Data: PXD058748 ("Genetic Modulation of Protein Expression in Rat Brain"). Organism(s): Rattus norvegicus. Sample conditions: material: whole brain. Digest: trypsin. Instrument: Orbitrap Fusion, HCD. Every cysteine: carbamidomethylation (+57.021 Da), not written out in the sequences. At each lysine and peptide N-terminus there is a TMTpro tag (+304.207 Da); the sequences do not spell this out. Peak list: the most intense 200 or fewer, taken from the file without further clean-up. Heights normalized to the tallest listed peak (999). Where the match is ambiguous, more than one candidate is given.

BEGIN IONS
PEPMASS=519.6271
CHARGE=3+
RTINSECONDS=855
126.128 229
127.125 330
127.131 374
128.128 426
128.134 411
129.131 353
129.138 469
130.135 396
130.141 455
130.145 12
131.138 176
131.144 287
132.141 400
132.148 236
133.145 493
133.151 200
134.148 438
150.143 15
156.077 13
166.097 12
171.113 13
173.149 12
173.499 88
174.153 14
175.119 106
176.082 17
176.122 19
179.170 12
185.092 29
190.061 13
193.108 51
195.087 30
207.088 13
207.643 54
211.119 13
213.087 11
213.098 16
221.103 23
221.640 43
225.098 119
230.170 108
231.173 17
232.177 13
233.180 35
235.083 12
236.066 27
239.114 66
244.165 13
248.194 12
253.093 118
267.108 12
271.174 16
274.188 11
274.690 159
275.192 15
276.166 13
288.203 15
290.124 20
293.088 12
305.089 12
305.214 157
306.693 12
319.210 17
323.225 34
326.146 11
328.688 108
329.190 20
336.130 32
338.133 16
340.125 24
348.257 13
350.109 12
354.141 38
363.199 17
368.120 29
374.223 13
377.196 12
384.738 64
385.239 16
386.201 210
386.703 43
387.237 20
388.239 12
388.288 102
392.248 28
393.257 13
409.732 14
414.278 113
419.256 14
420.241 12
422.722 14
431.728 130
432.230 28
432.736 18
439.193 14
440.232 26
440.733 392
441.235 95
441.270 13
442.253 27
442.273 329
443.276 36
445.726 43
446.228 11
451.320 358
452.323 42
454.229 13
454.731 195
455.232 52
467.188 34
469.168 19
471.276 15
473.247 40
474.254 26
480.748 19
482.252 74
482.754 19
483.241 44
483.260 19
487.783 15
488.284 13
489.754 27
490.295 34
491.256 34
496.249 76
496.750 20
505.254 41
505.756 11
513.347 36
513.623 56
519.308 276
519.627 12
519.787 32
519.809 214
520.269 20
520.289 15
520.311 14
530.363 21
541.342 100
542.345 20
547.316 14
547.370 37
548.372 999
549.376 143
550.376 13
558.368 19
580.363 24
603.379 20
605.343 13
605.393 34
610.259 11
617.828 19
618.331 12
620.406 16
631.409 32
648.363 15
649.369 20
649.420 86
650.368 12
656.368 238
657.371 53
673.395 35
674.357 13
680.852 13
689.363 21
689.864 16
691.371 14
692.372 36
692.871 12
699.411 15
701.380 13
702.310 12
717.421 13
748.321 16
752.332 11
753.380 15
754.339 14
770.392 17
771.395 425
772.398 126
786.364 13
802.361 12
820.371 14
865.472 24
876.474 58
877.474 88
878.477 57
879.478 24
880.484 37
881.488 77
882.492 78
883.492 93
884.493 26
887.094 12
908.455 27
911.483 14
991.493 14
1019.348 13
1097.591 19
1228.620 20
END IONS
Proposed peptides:
- HVDDHTPK (99%)
Theoretical neutral mass: 1555.8604 Da; Precursor error: -0.6 ppm; Explained intensity: 73%; From protein: Tight junction protein ZO-1 (Tjp1, A0A0G2K2P5); Location: 358-365; Precursor neutral mass: 1555.859 Da; Stretches of unproven order: none
Annotated peaks: 451.320 y1 +K, 548.372 y2 +P, 274.690 y2^2, 649.420 y3 +T, 442.273 b1 +H, 221.640 b1^2, 541.342 b2 +V, 271.174 b2^2, 656.368 b3 +D, 328.688 b3^2, 771.395 b4 +D, 386.201 b4^2, 908.455 b5 +H, 454.731 b5^2, 505.254 b6^2 +T, 530.363 y2-H2O, 631.409 y3-H2O, 384.738 y4-H2O^2, 883.492 y5-H2O, 442.253 y5-H2O^2, 1097.591 y7-H2O, 753.380 b4-H2O, 377.196 b4-H2O^2, 445.726 b5-H2O^2, 991.493 b6-H2O, 496.249 b6-H2O^2, 414.278 a1, 513.347 a2, 513.623 precursor-H2O^3, 519.627 precursor^3, 211.119 int(HT-CO), 221.103 int(HT-H2O), 225.098 int(DH-CO), 239.114 int(HT), 253.093 int(DH), 336.130 int(DHT-H2O), 354.141 int(DHT), 368.120 int(DDH), 467.188 int(VDDH), 469.168 int(DDHT), 305.214 whole tag, 126.128 reporter ion, 127.125 reporter ion, 127.131 reporter ion, 128.128 reporter ion, 128.134 reporter ion, 129.131 reporter ion, 129.138 reporter ion, 130.135 reporter ion, 130.141 reporter ion, 130.145 reporter ion, 131.138 reporter ion, 131.144 reporter ion, 132.141 reporter ion, 132.148 reporter ion, 133.145 reporter ion, 133.151 reporter ion, 134.148 reporter ion, 275.192 y2^2+i, 329.190 b3^2+i, 385.239 y4-H2O^2+i, 386.703 b4^2+i, 443.276 b1+i, 446.228 b5-H2O^2+i, 452.323 y1+i, 455.232 b5^2+i, 496.750 b6-H2O^2+i, 505.756 b6^2+i, 542.345 b2+i, 549.376 y2+i, 550.376 y2+2i, 657.371 b3+i, 772.398 b4+i, 884.493 y5-H2O+i